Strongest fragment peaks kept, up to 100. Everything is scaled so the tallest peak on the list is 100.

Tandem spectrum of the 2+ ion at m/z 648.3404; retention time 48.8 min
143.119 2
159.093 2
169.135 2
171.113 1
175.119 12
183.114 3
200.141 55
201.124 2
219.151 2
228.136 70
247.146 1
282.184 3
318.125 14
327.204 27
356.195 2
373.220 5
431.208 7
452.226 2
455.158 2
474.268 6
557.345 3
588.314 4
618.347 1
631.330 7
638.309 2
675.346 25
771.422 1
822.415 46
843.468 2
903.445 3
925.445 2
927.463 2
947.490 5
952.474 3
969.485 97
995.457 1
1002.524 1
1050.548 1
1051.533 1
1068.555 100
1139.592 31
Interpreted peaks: internal AV-CO = 143.12 | internal AV = 171.11 | y1 = 175.12 | a2 = 200.14 | internal VF-CO = 219.15 | b2 = 228.14 | internal VF = 247.15 | b3 = 327.20 | y3-NH3 = 356.20 | y3 = 373.22 | b4 = 474.27 | y5 = 588.31 | y6 = 675.35 | b7 = 822.42 | y8 = 969.49 | y9-H2O = 1050.55 | y9-NH3 = 1051.53 | y9 = 1068.56 | y10 = 1139.59
Call: (+57.02)-VAVFFSNTPTR (leaning, 80%)

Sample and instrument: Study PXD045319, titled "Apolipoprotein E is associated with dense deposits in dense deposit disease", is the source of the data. Source organism: Homo sapiens. Experimental condition: material: laser-microdissected glomeruli (FFPE kidney biopsy); clinical group: dense deposit disease. For digestion, trypsin was used.